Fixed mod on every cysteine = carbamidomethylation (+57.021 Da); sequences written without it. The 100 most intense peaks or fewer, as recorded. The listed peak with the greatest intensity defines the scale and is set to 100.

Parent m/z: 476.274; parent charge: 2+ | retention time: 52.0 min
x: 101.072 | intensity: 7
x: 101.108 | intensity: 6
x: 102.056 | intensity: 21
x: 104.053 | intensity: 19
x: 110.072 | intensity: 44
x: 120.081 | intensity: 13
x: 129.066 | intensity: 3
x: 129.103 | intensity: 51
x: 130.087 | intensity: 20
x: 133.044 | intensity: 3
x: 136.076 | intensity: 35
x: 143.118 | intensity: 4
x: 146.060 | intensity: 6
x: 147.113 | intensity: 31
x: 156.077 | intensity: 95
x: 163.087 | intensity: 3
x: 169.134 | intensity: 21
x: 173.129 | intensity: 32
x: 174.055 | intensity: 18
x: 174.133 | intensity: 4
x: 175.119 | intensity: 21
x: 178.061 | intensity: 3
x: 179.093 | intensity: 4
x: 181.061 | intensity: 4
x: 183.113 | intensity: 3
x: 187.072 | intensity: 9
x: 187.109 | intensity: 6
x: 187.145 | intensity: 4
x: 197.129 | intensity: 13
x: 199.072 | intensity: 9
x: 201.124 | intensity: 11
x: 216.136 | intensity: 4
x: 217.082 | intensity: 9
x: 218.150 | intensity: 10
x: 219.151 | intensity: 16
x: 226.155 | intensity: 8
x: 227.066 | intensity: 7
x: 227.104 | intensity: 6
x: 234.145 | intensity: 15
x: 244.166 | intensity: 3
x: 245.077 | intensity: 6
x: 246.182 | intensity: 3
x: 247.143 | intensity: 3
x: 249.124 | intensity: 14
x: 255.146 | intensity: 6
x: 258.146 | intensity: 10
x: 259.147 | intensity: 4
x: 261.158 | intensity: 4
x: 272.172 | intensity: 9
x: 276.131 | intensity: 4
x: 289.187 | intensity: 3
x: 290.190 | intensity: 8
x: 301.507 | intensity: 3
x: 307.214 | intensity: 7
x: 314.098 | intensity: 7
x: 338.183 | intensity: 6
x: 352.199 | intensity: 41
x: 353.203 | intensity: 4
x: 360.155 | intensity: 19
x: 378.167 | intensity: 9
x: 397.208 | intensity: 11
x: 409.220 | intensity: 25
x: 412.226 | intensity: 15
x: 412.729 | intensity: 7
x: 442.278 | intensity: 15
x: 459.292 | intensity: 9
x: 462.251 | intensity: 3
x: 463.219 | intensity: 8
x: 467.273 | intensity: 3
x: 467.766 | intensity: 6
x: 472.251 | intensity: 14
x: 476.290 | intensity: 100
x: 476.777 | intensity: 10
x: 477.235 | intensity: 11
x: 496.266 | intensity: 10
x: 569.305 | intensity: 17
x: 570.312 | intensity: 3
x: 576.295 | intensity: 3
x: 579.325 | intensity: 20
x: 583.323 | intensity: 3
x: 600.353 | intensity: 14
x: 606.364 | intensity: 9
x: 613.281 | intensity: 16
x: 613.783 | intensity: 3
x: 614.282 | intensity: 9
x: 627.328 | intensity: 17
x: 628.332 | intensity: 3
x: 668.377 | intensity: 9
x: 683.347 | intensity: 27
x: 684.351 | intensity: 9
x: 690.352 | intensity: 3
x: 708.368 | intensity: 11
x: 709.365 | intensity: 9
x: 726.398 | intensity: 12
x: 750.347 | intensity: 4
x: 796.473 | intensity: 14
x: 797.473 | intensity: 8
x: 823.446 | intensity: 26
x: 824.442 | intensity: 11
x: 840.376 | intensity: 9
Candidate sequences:
1. KPVFQPVH [99%]
Elemental formula: C46H70N12O10; Calculated monoisotopic mass: 950.5338 Da; Bond coverage: 6 of 7; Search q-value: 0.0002; Specificity: one end was not made by the enzyme
Matched peaks: 101.072 imm(Q), 101.108 a1, 110.072 imm(H), 120.081 imm(F), 156.077 y1, 226.155 b2, 255.146 y2, 307.214 b3-H2O, 352.199 y3, 353.203 y3 iso1, 412.226 y7++, 412.729 y7++ iso1, 462.251 y4-H2O, 467.273 precursor-H2O++, 467.766 precursor-NH3++, 569.305 internal-PVFQP, 570.312 internal-PVFQP iso1, 583.323 b5-NH3, 600.353 b5, 627.328 y5, 628.332 y5 iso1, 668.377 internal-PVFQPV, 726.398 y6, 796.473 b7, 797.473 b7 iso1, 823.446 y7, 824.442 y7 iso1

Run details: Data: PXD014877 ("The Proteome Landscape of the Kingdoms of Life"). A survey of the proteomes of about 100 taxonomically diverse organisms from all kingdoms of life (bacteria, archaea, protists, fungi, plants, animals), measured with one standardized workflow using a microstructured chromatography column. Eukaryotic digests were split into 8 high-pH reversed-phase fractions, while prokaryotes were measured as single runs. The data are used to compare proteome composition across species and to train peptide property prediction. Sample conditions: organism: Gallus gallus; fraction: high-pH fraction 7. For digestion, trypsin was used. Spectra were recorded on Q Exactive using HCD fragmentation.